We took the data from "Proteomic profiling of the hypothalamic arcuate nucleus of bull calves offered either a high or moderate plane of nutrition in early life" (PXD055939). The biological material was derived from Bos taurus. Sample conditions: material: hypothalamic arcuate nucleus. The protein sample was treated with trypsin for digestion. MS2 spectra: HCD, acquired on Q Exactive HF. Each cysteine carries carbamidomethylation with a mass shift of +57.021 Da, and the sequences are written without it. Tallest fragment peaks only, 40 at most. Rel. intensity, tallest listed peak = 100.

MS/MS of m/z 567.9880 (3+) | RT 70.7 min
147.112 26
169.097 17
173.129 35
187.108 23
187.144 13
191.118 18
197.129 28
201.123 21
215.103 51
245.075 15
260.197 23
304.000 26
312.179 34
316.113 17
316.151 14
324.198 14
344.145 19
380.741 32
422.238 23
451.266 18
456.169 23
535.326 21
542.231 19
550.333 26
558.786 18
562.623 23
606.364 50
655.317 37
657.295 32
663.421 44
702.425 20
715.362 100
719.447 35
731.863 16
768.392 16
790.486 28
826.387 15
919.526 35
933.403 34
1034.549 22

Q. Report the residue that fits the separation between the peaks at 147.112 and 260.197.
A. Observed difference: 113.085. Matching residue: leucine or isoleucine (L/I). Residue mass: 113.084.

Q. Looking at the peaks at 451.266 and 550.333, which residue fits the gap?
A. The two peaks differ by 99.067; this matches valine (V), residue mass 99.068.

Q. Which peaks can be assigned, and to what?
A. 147.112 = y1 +K, 260.197 = y2 +L, 715.362 = y6, 201.123 = b2 +IS, 451.266 = b4 +HL, 550.333 = b5 +V, 663.421 = b6 +L, 380.741 = b7²⁺ +P, 826.387 = y7-NH3, 173.129 = a2, 422.238 = internal PVQP

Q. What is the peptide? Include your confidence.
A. ISHLVLPVQPENDLK 99%

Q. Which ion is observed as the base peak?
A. m/z 715.362 = y6; the last 6 residues (PENDLK), charge 1+.

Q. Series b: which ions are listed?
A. b2, b4, b5, b6 and b7.

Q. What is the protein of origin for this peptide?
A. Torsin-1A-interacting protein 1 (TOR1AIP1, F1N4E5), residues 581 to 595.